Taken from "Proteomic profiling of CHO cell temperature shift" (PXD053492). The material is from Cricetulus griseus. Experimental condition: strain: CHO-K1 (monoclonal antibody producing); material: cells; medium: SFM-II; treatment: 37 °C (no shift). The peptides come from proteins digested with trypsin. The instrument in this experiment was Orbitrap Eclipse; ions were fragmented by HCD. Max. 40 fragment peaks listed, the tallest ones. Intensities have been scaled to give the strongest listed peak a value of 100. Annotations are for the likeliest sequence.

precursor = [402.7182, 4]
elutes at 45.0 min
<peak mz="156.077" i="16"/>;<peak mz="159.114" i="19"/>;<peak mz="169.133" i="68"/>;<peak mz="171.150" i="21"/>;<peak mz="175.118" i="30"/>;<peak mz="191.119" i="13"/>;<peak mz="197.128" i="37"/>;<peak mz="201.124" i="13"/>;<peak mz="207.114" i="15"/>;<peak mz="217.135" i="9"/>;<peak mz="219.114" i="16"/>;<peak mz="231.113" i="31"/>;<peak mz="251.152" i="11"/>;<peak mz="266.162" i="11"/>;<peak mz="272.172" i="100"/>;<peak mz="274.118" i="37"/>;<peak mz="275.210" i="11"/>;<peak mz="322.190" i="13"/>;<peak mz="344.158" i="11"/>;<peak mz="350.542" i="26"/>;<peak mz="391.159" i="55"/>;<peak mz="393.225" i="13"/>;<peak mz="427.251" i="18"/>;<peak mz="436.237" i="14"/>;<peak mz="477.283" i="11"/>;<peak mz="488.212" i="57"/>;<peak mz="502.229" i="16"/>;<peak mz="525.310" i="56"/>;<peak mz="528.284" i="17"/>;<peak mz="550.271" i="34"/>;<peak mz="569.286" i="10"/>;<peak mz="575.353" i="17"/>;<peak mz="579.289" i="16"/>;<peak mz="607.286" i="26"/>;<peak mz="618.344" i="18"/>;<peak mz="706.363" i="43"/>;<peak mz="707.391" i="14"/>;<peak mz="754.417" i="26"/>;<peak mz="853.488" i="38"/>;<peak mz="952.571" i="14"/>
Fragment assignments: [(275.210, "y2"), (754.417, "y6"), (853.488, "y7"), (427.251, "y7 2+"), (952.571, "y8"), (525.310, "y9 2+"), (350.542, "y9 3+"), (219.114, "b2"), (391.159, "b4"), (488.212, "b5"), (191.119, "a2")]
Plausible peptides:
1) FAGDPAPVVNDIHKK	99%
Modified residues: none | Elemental formula: C73H114N20O21 | Monoisotopic mass: 1606.8467 Da | Error: -1.9 ppm | Matched intensity: 32% | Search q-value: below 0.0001 | Residues whose order the peaks leave open: F1-A2, G3-D4, N10-H13